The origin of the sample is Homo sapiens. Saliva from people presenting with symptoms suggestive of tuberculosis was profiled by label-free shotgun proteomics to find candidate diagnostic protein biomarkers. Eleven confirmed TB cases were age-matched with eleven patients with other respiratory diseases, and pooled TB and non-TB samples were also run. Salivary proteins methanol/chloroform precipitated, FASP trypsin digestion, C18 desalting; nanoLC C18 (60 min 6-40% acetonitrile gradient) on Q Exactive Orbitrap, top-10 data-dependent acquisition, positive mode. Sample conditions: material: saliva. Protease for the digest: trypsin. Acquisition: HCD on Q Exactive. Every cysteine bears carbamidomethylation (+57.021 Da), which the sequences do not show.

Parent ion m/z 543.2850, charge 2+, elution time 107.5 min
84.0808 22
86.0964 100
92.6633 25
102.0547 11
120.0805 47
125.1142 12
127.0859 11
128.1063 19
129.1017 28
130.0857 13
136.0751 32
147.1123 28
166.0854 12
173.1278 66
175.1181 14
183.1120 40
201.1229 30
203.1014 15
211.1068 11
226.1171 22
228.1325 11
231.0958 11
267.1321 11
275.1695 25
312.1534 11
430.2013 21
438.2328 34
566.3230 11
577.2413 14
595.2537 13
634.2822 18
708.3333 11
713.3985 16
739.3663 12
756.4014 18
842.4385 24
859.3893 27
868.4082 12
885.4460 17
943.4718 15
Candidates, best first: unidentified
Precursor neutral mass: 1084.555 Da